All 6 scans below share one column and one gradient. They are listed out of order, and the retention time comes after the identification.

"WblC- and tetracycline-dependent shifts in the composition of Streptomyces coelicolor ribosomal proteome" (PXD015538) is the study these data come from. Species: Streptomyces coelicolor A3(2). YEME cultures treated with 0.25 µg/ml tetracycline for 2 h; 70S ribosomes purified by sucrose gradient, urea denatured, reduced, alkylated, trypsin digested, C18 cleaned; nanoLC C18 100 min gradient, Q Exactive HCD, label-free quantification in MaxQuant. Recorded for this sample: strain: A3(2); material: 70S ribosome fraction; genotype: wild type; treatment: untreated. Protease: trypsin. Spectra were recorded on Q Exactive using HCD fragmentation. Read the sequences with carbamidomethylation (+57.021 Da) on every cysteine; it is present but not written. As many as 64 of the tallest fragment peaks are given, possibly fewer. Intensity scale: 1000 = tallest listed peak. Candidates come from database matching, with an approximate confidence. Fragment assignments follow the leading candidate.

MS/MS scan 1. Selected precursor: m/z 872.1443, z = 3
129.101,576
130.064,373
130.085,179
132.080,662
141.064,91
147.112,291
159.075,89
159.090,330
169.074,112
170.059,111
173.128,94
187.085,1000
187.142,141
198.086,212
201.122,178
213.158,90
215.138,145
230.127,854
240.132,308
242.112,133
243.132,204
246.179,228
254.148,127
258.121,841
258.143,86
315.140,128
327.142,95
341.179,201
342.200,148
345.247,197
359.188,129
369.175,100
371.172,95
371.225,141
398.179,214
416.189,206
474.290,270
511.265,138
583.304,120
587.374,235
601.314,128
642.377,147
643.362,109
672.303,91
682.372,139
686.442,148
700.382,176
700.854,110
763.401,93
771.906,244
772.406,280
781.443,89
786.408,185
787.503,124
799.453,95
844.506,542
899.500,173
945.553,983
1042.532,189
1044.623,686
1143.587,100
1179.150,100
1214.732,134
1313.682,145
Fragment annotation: 147.112 y1; 246.179 y2; 345.247 y3; 173.128 y3^2; 474.290 y4; 587.374 y5; 686.442 y6; 844.506 y8; 945.553 y9; 1044.623 y10; 1214.732 y12; 1179.150 y22^2; 258.121 b2; 315.140 b3; 416.189 b4; 786.408 b7; 899.500 b8; 700.854 b12^2; 129.101 y1-18; 130.085 y1-17; 398.179 b4-18; 511.265 b5-18; 230.127 a2; 141.064 int(GT-18); 159.075 int(GT); 187.142 int(TI-28); 201.122 int(VT); 213.158 int(IV); 215.138 int(TI); 240.132 int(EK-18); 243.132 int(IE); 258.143 int(EK); 342.200 int(VIE); 359.188 int(VTGT); 371.225 int(IEK); 159.090 Imm-W
Best candidate: AWGTIEKIKEEDGIVTGTVIEVVK
P(correct): 99%
Next best: -
Eluted at 81.4 min

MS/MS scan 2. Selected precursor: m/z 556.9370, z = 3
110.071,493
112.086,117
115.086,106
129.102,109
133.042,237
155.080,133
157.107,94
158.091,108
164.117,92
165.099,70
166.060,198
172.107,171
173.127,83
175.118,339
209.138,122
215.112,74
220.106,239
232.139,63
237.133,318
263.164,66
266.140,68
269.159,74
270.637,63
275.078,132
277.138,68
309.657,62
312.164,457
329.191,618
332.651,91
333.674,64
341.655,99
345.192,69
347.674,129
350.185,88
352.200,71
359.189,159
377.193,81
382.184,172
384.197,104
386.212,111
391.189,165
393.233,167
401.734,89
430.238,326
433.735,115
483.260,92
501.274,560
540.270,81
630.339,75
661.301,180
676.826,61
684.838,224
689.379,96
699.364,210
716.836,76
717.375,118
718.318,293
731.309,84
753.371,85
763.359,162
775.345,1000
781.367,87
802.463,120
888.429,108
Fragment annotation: 175.118 y1; 232.139 y2; 329.191 y3; 165.099 y3^2; 430.238 y4; 501.274 y5; 661.301 y6; 718.318 y7; 775.345 y8; 888.429 y9; 716.836 y14^2; 237.133 b2; 393.233 b3; 540.270 b4; 270.637 b4^2; 347.674 b6^2; 781.367 b7; 391.189 b7^2; 157.107 y1-18; 158.091 y1-17; 215.112 y2-17; 312.164 y3-17; 483.260 y5-18; 684.838 y14-64^2; 630.339 b6-64; 717.375 b7-64; 763.359 b7-18; 382.184 b7-18^2; 209.138 a2; 753.371 a7; 155.080 int(PG); 275.078 int(GGC); 110.071 Imm-H; 112.086 Imm-R-17; 133.042 Imm-C(cam)
Best candidate: VHRM[+15.9949]PGSIGGCATPGR
P(correct): 99%
Next best: -
Eluted at 8.9 min

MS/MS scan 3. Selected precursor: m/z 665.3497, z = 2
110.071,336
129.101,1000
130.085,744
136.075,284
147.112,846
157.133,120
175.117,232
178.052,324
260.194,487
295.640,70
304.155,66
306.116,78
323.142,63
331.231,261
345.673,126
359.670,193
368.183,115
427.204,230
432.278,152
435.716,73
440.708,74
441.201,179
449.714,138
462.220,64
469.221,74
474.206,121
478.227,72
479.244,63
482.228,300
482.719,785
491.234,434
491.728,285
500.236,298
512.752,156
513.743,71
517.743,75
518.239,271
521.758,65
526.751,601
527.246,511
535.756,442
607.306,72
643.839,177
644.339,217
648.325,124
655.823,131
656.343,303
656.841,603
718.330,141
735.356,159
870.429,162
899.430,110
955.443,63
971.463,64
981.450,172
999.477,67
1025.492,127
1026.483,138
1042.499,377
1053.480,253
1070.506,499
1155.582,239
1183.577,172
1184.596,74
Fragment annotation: 147.112 y1; 260.194 y2; 331.231 y3; 432.278 y4; 323.142 b3; 479.244 b4; 607.306 b5; 304.155 b5^2; 735.356 b6; 368.183 b6^2; 449.714 b7^2; 999.477 b8; 500.236 b8^2; 1070.506 b9; 535.756 b9^2; 1183.577 b10; 129.101 y1-18; 130.085 y1-17; 1184.596 y10-17; 306.116 b3-17; 462.220 b4-17; 295.640 b5-17^2; 718.330 b6-17; 359.670 b6-17^2; 440.708 b7-18^2; 441.201 b7-17^2; 981.450 b8-18; 491.234 b8-18^2; 491.728 b8-17^2; 1053.480 b9-17; 526.751 b9-18^2; 527.246 b9-17^2; 656.343 parent-18^2; 656.841 parent-17^2; 110.071 Imm-H; 136.075 Imm-Y
Best candidate: QGHRQQYTAIK
P(correct): 99%
Next best: -
Eluted at 8.3 min

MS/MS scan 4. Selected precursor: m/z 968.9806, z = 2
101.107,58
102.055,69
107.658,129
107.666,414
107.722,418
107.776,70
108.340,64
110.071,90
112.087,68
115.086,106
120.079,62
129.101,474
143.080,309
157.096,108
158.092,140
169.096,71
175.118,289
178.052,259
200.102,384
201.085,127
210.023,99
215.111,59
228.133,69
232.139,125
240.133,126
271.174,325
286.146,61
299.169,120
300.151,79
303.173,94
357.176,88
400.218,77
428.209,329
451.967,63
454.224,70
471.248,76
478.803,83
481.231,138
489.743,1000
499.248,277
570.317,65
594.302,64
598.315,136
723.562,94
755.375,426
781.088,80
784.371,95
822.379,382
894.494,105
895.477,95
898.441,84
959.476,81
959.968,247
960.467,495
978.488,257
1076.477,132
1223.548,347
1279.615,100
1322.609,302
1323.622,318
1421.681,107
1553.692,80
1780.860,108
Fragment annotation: 175.118 y1; 232.139 y2; 303.173 y3; 822.379 y8; 978.488 y9; 489.743 y9^2; 755.375 y14^2; 143.080 b2; 200.102 b3; 299.169 b4; 428.209 b5; 499.248 b6; 598.315 b7; 959.476 b10; 158.092 y1-17; 215.111 y2-17; 286.146 y3-17; 1076.477 y10-17; 1223.548 y11-17; 1322.609 y12-17; 1421.681 y13-17; 115.086 a2; 271.174 a4; 400.218 a5; 570.317 a7; 959.968 parent-18^2; 960.467 parent-17^2; 129.101 int(GV-28); 157.096 int(GV); 201.085 int(EA); 228.133 int(AGV); 300.151 int(VEA); 357.176 int(AGVE); 102.055 Imm-E; 112.087 Imm-R-17; 120.079 Imm-F; 1323.622 y12-17 iso1
Best candidate: AAGVEAVVFDRGGNQYAGR
P(correct): 99%
Next best: -
Eluted at 43.4 min

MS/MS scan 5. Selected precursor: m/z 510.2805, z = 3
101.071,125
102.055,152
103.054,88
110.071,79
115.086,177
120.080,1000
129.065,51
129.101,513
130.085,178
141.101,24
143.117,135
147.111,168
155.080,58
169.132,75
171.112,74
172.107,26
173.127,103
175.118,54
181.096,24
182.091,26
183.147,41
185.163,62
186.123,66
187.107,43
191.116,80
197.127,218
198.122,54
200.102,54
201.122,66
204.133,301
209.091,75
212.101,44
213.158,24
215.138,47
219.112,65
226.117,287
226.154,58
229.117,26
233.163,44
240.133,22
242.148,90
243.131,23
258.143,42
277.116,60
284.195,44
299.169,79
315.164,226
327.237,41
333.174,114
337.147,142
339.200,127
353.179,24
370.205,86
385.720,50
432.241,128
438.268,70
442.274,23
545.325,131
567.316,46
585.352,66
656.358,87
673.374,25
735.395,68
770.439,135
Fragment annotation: 147.111 y1; 204.133 y2; 333.174 y3; 432.241 y4; 545.325 y5; 770.439 y7; 385.720 y7^2; 171.112 b2; 284.195 b3; 129.101 y1-18; 130.085 y1-17; 186.123 y2-18; 187.107 y2-17; 315.164 y3-18; 656.358 y6-17; 143.117 a2; 172.107 int(QA-28); 185.163 int(LV-28); 191.116 int(AF-28); 198.122 int(PQ-28); 200.102 int(QA); 201.122 int(VE-28); 213.158 int(LV); 219.112 int(AF); 226.117 int(PQ); 229.117 int(VE); 242.148 int(IQ); 277.116 int(FE); 299.169 int(GIQ); 339.200 int(PQL); 370.205 int(GIQA); 438.268 int(PQLV); 101.071 Imm-Q; 102.055 Imm-E; 120.080 Imm-F
Best candidate: LGIQAFEPQLVEGK
P(correct): 99%
Next best: -
Eluted at 71.2 min

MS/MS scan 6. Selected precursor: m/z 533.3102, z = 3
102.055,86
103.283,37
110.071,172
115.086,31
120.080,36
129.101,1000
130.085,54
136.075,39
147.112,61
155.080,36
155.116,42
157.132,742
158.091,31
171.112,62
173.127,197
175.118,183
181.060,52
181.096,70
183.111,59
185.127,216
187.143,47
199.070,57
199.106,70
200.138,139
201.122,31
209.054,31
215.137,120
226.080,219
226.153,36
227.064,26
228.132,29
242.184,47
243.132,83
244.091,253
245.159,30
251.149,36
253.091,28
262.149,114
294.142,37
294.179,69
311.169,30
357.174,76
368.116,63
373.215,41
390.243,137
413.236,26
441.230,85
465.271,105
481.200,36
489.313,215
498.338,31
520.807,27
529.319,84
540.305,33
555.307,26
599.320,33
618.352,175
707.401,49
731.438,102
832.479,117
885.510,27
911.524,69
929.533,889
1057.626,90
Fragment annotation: 175.118 y1; 262.149 y2; 390.243 y3; 489.313 y4; 245.159 y4^2; 618.352 y5; 731.438 y6; 832.479 y7; 929.533 y8; 465.271 y8^2; 1057.626 y9; 529.319 y9^2; 707.401 y12^2; 185.127 b2; 555.307 b10^2; 158.091 y1-17; 373.215 y3-17; 911.524 y8-18; 520.807 y9-17^2; 157.132 a2; 171.112 int(PT-28); 181.096 int(PT-18); 187.143 int(TL-28); 199.106 int(PT); 200.138 int(NI-28); 215.137 int(TL); 226.080 int(EN-18); 226.153 int(KP); 228.132 int(NI); 242.184 int(IK); 243.132 int(LE); 244.091 int(EN); 357.174 int(LEN); 441.230 int(PTLE); 102.055 Imm-E
Best candidate: ALENIKPTLEVKSR
P(correct): 99%
Next best: -
Eluted at 32.8 min